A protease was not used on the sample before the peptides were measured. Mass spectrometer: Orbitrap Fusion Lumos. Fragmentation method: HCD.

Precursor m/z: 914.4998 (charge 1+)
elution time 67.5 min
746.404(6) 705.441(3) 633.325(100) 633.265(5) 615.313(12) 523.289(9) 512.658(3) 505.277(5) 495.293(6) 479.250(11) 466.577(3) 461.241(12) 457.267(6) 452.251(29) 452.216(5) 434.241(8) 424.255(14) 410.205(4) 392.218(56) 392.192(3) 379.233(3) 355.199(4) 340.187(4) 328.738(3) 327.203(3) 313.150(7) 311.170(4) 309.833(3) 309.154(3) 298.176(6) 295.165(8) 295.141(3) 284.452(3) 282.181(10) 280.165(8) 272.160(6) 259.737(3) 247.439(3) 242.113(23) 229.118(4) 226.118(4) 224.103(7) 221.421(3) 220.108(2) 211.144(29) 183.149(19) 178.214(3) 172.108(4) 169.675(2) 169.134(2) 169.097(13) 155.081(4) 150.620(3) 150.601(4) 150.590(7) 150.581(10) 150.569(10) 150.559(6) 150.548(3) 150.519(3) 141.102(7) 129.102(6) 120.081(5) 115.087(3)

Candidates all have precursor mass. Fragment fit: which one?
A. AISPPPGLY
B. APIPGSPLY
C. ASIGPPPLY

APIPGSPLY, labeled B. Matches (b and y ions) = 2 for A, 9 for B and 4 for C.

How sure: very high, 99%
Matched peaks: 295.17 (y2) | 392.22 (y3) | 479.25 (y4) | 633.33 (y6) | 746.40 (y7) | 169.10 (b2) | 282.18 (b3) | 379.23 (b4) | 523.29 (b6) | 461.24 (y4-H2O) | 615.31 (y6-H2O) | 505.28 (b6-H2O) | 141.10 (a2) | 495.29 (a6) | 155.08 (int(PG)) | 183.15 (int(PI-CO)) | 211.14 (int(PI)) | 224.10 (int(PGS-H2O)) | 242.11 (int(PGS)) | 280.17 (int(SPL-H2O)) | 298.18 (int(SPL)) | 355.20 (int(IPGS)) | 452.25 (int(PIPGS))